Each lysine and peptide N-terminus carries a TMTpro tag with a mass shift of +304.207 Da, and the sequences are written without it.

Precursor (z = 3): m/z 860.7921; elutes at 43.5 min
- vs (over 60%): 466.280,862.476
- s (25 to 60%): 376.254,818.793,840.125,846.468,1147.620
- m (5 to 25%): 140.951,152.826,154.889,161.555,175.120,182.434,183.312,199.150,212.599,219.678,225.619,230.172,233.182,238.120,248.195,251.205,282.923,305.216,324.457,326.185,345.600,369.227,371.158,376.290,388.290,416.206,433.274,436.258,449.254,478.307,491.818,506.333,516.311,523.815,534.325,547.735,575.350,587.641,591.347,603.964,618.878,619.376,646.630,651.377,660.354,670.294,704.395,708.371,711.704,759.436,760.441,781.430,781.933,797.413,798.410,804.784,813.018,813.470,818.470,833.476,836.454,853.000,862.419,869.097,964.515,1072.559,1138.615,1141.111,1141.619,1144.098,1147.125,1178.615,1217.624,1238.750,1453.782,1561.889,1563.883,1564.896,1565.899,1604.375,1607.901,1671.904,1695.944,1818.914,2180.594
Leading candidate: AGTGPASPSADAM(ox)TM(ox)KPPPR [0.90]
Molecular formula: C97[13C]14H184N26[15N]4O35S2 | Theoretical neutral mass: 2579.3333 Da | Mass error: +8.2 ppm | Share of listed intensity explained: 22% | Backbone bonds with an ion: 9 of 19 | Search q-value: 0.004 | From protein: Contactin-2 (Cntn2, Q61330) | Position in protein: 896-915 | Order not fixed by the main ion series: P5-A6, P8-K16
Fragment ions: 175.120 (y1) | 305.216 (cleaved tag) | 369.227 (y3) | 376.254 (b1) | 433.274 (b2) | 449.254 (y4-17) | 466.280 (y4) | 506.333 (a3) | 516.311 (b3-18) | 534.325 (b3) | 591.347 (b4) | 759.436 (b6) | 818.470 (a7) | 846.468 (b7)

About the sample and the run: The sample material stems from Mus musculus. The sample: run type: fraction series; material: cerebellum; fraction: 64. Peptides were produced with trypsin as the protease. MS2 spectra: HCD, acquired on Orbitrap Exploris 480.